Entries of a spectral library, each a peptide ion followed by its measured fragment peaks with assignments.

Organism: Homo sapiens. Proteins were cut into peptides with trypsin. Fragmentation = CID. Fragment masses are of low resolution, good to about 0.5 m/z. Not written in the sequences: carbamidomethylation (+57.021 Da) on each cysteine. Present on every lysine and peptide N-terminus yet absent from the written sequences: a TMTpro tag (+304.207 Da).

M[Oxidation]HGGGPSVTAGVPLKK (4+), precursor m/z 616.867
547.36 ... 100 (y4²⁺)
547.86 ... 29
711.37 ... 27 (y8²⁺)
686.28 ... 24 (b12²⁺)
600.99 ... 20
636.77 ... 20 (b11²⁺)
686.89 ... 17
513.24 ... 16 (b8-H2O²⁺)
711.95 ... 15
625.40 ... 15 (y6²⁺)
660.91 ... 13 (y7²⁺)
637.41 ... 12
599.29 ... 10 (b10-H2O²⁺)
608.31 ... 9 (b10²⁺)
546.79 ... 9
597.01 ... 9 (y5²⁺)
661.48 ... 8
672.25 ... 7
548.35 ... 7
563.75 ... 7
522.20 ... 7
589.26 ... 7 (b2)
625.89 ... 7
513.78 ... 6
572.70 ... 6
596.44 ... 6
463.69 ... 5
564.29 ... 5
604.66 ... 5
760.92 ... 5
770.76 ... 4
451.27 ... 4 (y1)
654.28 ... 4
599.88 ... 4
508.15 ... 4
770.17 ... 4
472.70 ... 4
760.32 ... 3 (b5)
522.72 ... 3
608.78 ... 3
365.17 ... 3
380.68 ... 3
687.56 ... 3
569.00 ... 3
442.25 ... 3
672.73 ... 3
769.60 ... 3
585.30 ... 3
595.95 ... 3
710.83 ... 3
573.24 ... 3
481.25 ... 2
712.48 ... 2
627.77 ... 2
636.37 ... 2
576.33 ... 2
464.21 ... 2
761.44 ... 2
498.80 ... 2
768.42 ... 2
1093.70 ... 2 (y4)
852.96 ... 2
531.74 ... 2
352.27 ... 2
Estimated confidence: 0.99

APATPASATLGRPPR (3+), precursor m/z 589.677
806.38 ... 100
806.89 ... 97
805.92 ... 74
803.93 ... 58
805.43 ... 57
569.00 ... 56
804.42 ... 55
569.66 ... 46
696.35 ... 40 (y14²⁺)
803.42 ... 40
804.89 ... 35
696.90 ... 32
807.43 ... 31
573.72 ... 26
376.19 ... 24 (b1)
645.33 ... 23 (b4)
699.81 ... 20 (b12²⁺)
369.19 ... 20 (y3)
583.59 ... 19
557.77 ... 18
557.26 ... 17
565.29 ... 17 (y5-NH3)
575.02 ... 16
630.01 ... 16
561.74 ... 15 (y11²⁺)
807.94 ... 15
584.03 ... 13
568.56 ... 13
508.25 ... 12 (y4-NH3)
769.37 ... 12
700.32 ... 12
451.23 ... 11 (b7²⁺)
580.81 ... 11
797.90 ... 11
797.42 ... 10 (b14²⁺)
544.36 ... 9 (b3)
796.86 ... 9
769.80 ... 9
571.89 ... 7
582.33 ... 7 (y5)
627.35 ... 7 (b4-H2O)
1023.54 ... 7
795.33 ... 7 (b6-H2O)
678.39 ... 7 (y6-NH3)
796.38 ... 7
556.22 ... 7
779.34 ... 7
575.52 ... 7
527.72 ... 6
348.21 ... 6
562.84 ... 6
323.17 ... 6
566.25 ... 6 (y5-NH3+i)
768.42 ... 6
819.31 ... 6
819.80 ... 6
578.79 ... 5
820.36 ... 5
675.35 ... 5
1024.53 ... 5
548.33 ... 5
802.86 ... 5
568.22 ... 5
572.78 ... 5
Estimated confidence: 0.99

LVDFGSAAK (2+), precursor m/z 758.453
567.42 ... 100
680.39 ... 15 (y4)
1360.77 ... 13
1098.61 ... 11 (y8)
836.49 ... 11 (b5)
632.40 ... 11 (b3)
418.28 ... 10 (b1)
451.30 ... 10 (y1)
1361.72 ... 10
1359.73 ... 10
884.50 ... 9 (y6)
749.36 ... 9 (p-H2O²⁺)
749.96 ... 9
1355.76 ... 8
726.37 ... 8
740.34 ... 8
737.27 ... 7
1358.74 ... 6
568.35 ... 6
725.42 ... 5
999.49 ... 5 (y7)
1354.70 ... 5
1356.73 ... 5
666.39 ... 5
789.89 ... 4
1065.53 ... 4 (b8)
1099.54 ... 4 (y8+i)
522.34 ... 4 (y2)
1059.53 ... 4
640.41 ... 4
838.93 ... 4
1357.73 ... 4
746.42 ... 4
552.37 ... 4
1059.00 ... 4
850.51 ... 3
1286.71 ... 3
695.42 ... 3
742.47 ... 3
566.33 ... 3
517.34 ... 3 (b2)
1058.52 ... 3
580.36 ... 3
1362.73 ... 3
565.31 ... 3
994.52 ... 3 (b7)
747.42 ... 3
390.26 ... 3 (a1)
681.36 ... 3 (y4+i)
593.31 ... 3 (y3)
737.78 ... 2
738.32 ... 2
951.54 ... 2
743.37 ... 2
1211.65 ... 2
736.48 ... 2
725.86 ... 2
746.98 ... 2
646.30 ... 2
723.49 ... 2
722.96 ... 2
1058.02 ... 2
452.33 ... 2 (y1+i)
745.79 ... 2
Estimated confidence: 0.99

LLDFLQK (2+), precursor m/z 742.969
646.42 ... 100 (b3)
839.57 ... 94 (y4)
1329.79 ... 82
1328.78 ... 75
1067.61 ... 51 (y6)
451.32 ... 49 (y1)
418.32 ... 42 (b1)
906.56 ... 41 (b5)
1324.77 ... 40
579.42 ... 33 (y2)
954.55 ... 33 (y5)
1034.57 ... 32 (b6)
1330.76 ... 31
1327.77 ... 29
793.48 ... 28 (b4)
734.44 ... 27
692.43 ... 26 (y3)
531.37 ... 23 (b2)
1325.75 ... 22
840.51 ... 20 (y4+i)
1323.81 ... 20
1255.78 ... 17
733.95 ... 17 (p-H2O²⁺)
1326.76 ... 16
562.37 ... 14 (y2-NH3)
1035.54 ... 13 (b6+i)
725.45 ... 13
1068.59 ... 13 (y6+i)
390.33 ... 10 (a1)
647.47 ... 10
955.53 ... 8 (y5+i)
1180.72 ... 8
907.49 ... 7 (b5+i)
794.43 ... 7 (b4+i)
305.21 ... 7
1311.73 ... 6
693.37 ... 6 (y3+i)
479.24 ... 6
729.95 ... 6
561.35 ... 6 (y2-H2O)
778.94 ... 6
1256.73 ... 6
765.57 ... 5 (a4)
720.14 ... 5
452.32 ... 5 (y1+i)
1331.73 ... 5
730.86 ... 5
726.88 ... 5
723.25 ... 5
774.64 ... 4
419.28 ... 4 (b1+i)
853.98 ... 4
720.67 ... 4
878.52 ... 4 (a5)
645.35 ... 4
728.70 ... 4
388.28 ... 4
796.53 ... 4
1252.69 ... 4
854.33 ... 4
713.35 ... 4
647.13 ... 4
230.21 ... 4
580.34 ... 4 (y2+i)
Estimated confidence: 0.99

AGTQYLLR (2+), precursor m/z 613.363
1070.58 ... 100
1071.54 ... 92
1069.58 ... 90
1065.59 ... 68
1068.57 ... 63
1066.58 ... 40
938.50 ... 39 (b6)
662.33 ... 35 (b4)
825.38 ... 33 (b5)
850.50 ... 31 (y7)
1064.58 ... 30
1067.53 ... 28
604.30 ... 26 (p-H2O²⁺)
1051.55 ... 26 (b7)
591.90 ... 22
591.26 ... 20
1072.50 ... 19
996.54 ... 17
376.18 ... 14 (b1)
592.32 ... 12
349.26 ... 12
604.82 ... 11
413.14 ... 10
1052.43 ... 9 (b7+i)
841.91 ... 9
350.27 ... 8
939.55 ... 8 (b6+i)
921.47 ... 8 (b6-NH3)
851.47 ... 7 (y7+i)
826.36 ... 7 (b5+i)
564.23 ... 7 (y4)
839.46 ... 7
840.00 ... 7
997.56 ... 6
663.35 ... 6 (b4+i)
1099.56 ... 6
271.11 ... 6 (y2-NH3)
1097.52 ... 6
592.88 ... 6
305.20 ... 6
840.92 ... 6
842.48 ... 6
348.21 ... 5 (a1)
595.33 ... 5
1098.53 ... 5
1053.49 ... 5
838.93 ... 4
994.52 ... 4
1050.65 ... 4
1094.55 ... 4
230.15 ... 4
808.44 ... 4 (b5-NH3)
469.75 ... 4
175.22 ... 4 (y1)
841.39 ... 3
1100.56 ... 3
534.30 ... 3 (b3)
451.27 ... 3
993.42 ... 3
384.23 ... 3 (y3-NH3)
401.23 ... 3 (y3)
552.36 ... 3
1048.48 ... 3
922.44 ... 3 (b6-NH3+i)
Estimated confidence: 0.99